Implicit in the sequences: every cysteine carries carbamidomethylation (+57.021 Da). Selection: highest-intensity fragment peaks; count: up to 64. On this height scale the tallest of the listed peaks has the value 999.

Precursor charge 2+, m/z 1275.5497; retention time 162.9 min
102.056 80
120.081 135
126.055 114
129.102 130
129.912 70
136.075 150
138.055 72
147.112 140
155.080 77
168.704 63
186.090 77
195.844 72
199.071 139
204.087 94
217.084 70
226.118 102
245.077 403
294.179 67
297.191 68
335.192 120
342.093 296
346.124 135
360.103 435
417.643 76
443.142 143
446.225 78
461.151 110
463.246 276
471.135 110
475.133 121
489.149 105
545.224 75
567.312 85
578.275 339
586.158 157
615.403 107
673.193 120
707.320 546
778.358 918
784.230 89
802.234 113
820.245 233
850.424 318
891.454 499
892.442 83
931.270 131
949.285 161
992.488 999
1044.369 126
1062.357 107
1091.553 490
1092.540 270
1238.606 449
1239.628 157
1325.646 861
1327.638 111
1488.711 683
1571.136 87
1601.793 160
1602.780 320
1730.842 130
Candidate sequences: {"EDDEDSEELYSFVTLAEDQSTK": 0.99}
Precursor error: +1.2 ppm | Bonds covered: 17 of 21 | Taxon: Chlorella vulgaris | Stretches of unproven order: E1-D2, D5-E7, S20-T21
Ions assigned:
102.056 80 a1
120.081 135 imm(F)
126.055 114 ?
129.102 130 y1-H2O
129.912 70 ?
136.075 150 imm(Y)
138.055 72 ?
147.112 140 y1
155.080 77 ?
168.704 63 ?
186.090 77 ?
195.844 72 ?
199.071 139 ?
204.087 94 ?
217.084 70 a2
226.118 102 ?
245.077 403 b2
294.179 67 ?
297.191 68 ?
335.192 120 y3
342.093 296 b3-H2O
346.124 135 SEE internal
360.103 435 b3
417.643 76 ?
443.142 143 ?
446.225 78 y4-NH3
461.151 110 a4
463.246 276 y4
471.135 110 b4-H2O
475.133 121 ?
489.149 105 b4
545.224 75 ?
567.312 85 ?
578.275 339 y5
586.158 157 b5-H2O
615.403 107 ?
673.193 120 b6-H2O
707.320 546 y6
778.358 918 y7
784.230 89 ?
802.234 113 b7-H2O
820.245 233 b7
850.424 318 ?
891.454 499 y8
892.442 83 ?
931.270 131 b8-H2O
949.285 161 b8
992.488 999 y9
1044.369 126 b9-H2O
1062.357 107 b9
1091.553 490 y10
1092.540 270 ?
1238.606 449 y11
1239.628 157 ?
1325.646 861 y12
1327.638 111 ?
1488.711 683 y13
1571.136 87 ?
1601.793 160 y14
1602.780 320 ?
1730.842 130 y15

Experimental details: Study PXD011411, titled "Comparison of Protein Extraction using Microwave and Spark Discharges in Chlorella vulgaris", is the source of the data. This sample is of Chlorella vulgaris origin. Sample conditions: material: whole cells; treatment: spark discharge; extract: pellet; time: directly processed. Cleaved with trypsin. The mass spectrometer used was Q Exactive, with HCD as the fragmentation method.